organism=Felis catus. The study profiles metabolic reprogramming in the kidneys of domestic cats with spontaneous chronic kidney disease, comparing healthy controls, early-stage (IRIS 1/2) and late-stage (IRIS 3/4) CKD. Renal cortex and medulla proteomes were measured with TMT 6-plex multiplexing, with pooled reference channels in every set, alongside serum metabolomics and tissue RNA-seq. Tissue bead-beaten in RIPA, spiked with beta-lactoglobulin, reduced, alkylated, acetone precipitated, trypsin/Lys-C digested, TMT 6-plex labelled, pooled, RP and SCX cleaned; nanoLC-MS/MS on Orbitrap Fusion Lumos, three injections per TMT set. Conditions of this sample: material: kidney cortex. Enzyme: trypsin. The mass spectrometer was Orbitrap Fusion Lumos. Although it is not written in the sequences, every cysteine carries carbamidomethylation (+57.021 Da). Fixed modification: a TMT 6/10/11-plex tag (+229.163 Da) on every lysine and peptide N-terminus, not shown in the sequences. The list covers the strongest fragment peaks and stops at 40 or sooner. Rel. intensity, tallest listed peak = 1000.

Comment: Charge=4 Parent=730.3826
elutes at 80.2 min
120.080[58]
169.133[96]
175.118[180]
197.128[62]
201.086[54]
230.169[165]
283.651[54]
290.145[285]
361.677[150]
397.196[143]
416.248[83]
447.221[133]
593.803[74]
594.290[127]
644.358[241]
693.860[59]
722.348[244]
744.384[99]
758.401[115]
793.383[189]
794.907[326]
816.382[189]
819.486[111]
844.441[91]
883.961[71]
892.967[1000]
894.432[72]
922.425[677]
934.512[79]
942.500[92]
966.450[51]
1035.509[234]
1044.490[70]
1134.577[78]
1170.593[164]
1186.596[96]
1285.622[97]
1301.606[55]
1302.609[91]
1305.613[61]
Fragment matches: 175.118: y1, 819.486: y5, 934.512: y6, 1186.596: y8, 593.803: y8 2+, 693.860: y10 2+, 744.384: y11 2+, 794.907: y12 2+, 844.441: y13 2+, 892.967: y14 2+, 942.500: y15 2+, 447.221: b2, 594.290: b3, 722.348: b4, 793.383: b5, 922.425: b6, 1035.509: b7, 1134.577: b8, 883.961: y14-H2O 2+, 894.432: a6, 169.133: VP-CO internal, 197.128: VP internal, 201.086: AE internal, 120.080: imm F, 230.169: tag ion
First choice: GCFQAEIVPVTTTVHDDKGTER [high]
Modifications: only the fixed ones
Calculated mass: 2917.5010 Da
Precursor error: +0.1 ppm
Intensity explained: 71%
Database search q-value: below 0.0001
From protein: acetyl-CoA C-acetyltransferase (ACAA1, A0ABI7WP29)
Position in protein: 219-240
Residues whose order the peaks leave open: G1-C2, T13-V14, H15-D16, K18-E21